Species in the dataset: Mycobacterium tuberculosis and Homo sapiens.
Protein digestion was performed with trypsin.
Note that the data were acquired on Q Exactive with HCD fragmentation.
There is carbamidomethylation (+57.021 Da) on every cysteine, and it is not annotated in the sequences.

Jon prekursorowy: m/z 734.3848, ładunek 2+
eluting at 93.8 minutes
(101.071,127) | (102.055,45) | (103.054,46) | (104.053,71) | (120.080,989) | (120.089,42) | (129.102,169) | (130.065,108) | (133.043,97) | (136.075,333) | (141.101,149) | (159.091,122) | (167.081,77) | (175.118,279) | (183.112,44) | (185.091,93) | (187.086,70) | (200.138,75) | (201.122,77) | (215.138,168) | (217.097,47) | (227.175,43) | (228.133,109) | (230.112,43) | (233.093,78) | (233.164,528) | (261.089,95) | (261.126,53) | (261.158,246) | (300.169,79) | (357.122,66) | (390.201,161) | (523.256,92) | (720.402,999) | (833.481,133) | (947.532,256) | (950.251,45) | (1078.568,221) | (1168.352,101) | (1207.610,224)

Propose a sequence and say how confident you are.
FLEMNIPYSVVR, 99%

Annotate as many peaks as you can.
  175.118 y1
  720.402 y6
  833.481 y7
  947.532 y8
  1078.568 y9
  1207.610 y10
  261.158 b2
  390.201 b3
  233.164 a2
  200.138 internal NI-CO
  228.133 internal NI
  233.093 internal EM-CO
  261.089 internal EM
  102.055 imm(E)
  104.053 imm(M)
  120.080 imm(F)
  136.075 imm(Y)

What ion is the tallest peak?
m/z: 720.402 | Ion: y6 | Description: the last 6 residues (PYSVVR), charge 1+

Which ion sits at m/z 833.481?
m/z: 833.481 | Ion: y7 | Description: the last 7 residues (IPYSVVR), charge 1+

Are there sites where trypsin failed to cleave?
Missed cleavages: none.